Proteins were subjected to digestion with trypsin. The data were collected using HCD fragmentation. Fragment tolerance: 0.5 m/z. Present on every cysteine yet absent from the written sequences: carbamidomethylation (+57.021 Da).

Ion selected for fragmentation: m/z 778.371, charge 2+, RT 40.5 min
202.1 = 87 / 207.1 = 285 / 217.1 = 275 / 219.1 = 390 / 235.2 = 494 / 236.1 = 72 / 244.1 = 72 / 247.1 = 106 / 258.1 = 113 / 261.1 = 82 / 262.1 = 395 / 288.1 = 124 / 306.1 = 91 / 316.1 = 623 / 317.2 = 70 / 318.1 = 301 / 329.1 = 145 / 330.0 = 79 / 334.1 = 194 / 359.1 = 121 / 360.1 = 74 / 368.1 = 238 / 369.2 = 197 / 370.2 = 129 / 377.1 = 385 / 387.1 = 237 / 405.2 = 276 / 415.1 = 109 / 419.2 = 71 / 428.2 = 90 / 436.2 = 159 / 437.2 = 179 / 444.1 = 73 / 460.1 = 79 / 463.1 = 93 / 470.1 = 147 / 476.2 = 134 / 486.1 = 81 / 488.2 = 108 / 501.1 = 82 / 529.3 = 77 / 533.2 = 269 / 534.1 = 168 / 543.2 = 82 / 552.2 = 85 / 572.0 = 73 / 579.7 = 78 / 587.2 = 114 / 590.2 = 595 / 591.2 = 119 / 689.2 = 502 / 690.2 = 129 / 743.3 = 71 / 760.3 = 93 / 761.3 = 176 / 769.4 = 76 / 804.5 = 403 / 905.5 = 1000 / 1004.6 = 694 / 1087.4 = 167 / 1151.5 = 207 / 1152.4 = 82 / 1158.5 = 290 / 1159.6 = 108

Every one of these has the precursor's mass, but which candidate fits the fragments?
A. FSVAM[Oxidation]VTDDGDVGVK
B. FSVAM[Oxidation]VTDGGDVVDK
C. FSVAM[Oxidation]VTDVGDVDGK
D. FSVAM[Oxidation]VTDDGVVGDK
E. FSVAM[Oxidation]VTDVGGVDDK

Select E (FSVAM[Oxidation]VTDVGGVDDK).

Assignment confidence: firm, 99%
Ions assigned: y9+ 905.5; y10+ 1004.6; b3-H2O+ 316.1; y6+ 590.2; y7+ 689.2; b2+ 235.2; y8+ 804.5; y2+ 262.1; y3+ 377.1; a2+ 207.1; b4+ 405.2; b2-H2O+ 217.1; y5+ 533.2; b4-H2O+ 387.1; y11+ 1151.5; b3+ 334.1; y4+ 476.2; y7+ 13C 690.2; y3-H2O+ 359.1; y6+ 13C 591.2; a3+ 306.1; b5+ 552.2; y11+ 13C 1152.4; precursor-H2O++ 769.4; y9-H2O++ 444.1; y2-H2O+ 244.1